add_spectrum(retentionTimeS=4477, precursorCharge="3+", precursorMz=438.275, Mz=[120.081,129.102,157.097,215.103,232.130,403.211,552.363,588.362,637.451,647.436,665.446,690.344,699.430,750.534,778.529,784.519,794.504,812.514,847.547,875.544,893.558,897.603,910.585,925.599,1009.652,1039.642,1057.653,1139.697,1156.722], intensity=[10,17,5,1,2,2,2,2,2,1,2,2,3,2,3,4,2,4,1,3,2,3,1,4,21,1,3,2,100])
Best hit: GVFPLRGKILNV (high)
Formula: C62H105N17O14; Monoisotopic mass: 1311.8027 Da; Bond coverage: 3 of 11; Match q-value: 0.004; Measured neutral mass: 1311.803 Da; Residues the ladder does not order: G1-V2, P4-L10, N11-V12
Ion assignments:
232.130 → y_2
1009.652 → y_9
1156.722 → y_10
157.097 → b_2
215.103 → y_2-NH3
1139.697 → y_10-NH3
129.102 → a_2
552.363 → int. PLRGK
665.446 → int. PLRGKI
120.081 → imm F

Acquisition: Organism of origin: Homo sapiens. Experimental condition: run type: fraction series; strain: SK-N-MC expressing HLA-A*02:01; material: cells; health: Ewing sarcoma; treatment: untreated; extract: HLA class I peptides (bb7.2 immunoprecipitation); fraction: 10. Digestion: none; peptides measured without protease treatment. Analysis was carried out on Orbitrap Fusion.